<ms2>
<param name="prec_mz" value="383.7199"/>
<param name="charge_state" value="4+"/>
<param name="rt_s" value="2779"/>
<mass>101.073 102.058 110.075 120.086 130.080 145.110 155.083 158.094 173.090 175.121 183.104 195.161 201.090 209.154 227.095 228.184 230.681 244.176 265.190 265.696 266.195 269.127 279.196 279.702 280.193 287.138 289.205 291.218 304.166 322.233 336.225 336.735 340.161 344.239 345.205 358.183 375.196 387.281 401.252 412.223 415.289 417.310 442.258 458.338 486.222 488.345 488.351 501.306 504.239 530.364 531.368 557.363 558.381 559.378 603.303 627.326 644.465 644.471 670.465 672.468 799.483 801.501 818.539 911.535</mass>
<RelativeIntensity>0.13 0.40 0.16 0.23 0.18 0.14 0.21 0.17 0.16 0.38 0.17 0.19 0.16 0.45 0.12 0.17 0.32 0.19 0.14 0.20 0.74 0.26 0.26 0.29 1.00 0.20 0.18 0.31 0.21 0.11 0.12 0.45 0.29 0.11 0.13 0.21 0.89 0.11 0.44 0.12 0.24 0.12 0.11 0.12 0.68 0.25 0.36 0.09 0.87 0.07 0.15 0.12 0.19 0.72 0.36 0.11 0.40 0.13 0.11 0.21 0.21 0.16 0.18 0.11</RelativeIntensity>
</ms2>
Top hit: [iTRAQ4plex]-K[iTRAQ4plex]AALEQVEAER [99%]
Monoisotopic mass: 1530.8609 Da | Matched intensity: 48% | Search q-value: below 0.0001 | Protein match: Large ribosomal subunit protein bL9 (rplI, B5EP97) | Species: Acidithiobacillus ferrooxidans | Precursor neutral mass: 1530.850 Da
Fragment matches: 280.193 = b3++, 375.196 = y3, 504.239 = y4, 559.378 = b3, 486.222 = y4-H2O, 209.154 = b1++, 336.735 = b4++, 401.252 = b5++, 644.465 = a4, 175.121 = y1, 603.303 = y5, 488.345 = b2, 672.468 = b4, 304.166 = y2, 287.138 = y2-NH3, 158.094 = y1-NH3, 801.501 = b5, 145.110 = tag ion, 417.310 = b1

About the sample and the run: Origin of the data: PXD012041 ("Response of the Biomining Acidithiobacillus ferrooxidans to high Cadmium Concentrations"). The sample was prepared from Acidithiobacillus ferrooxidans ATCC 53993. Conditions of this sample: strain: ATCC 53993; material: cells; itraq mix: control (114), adapted to 100 mM CdSO4 (115), 60 min shock in 75 mM CdSO4 (116). Protease used: trypsin. The instrument in this experiment was TripleTOF 5600.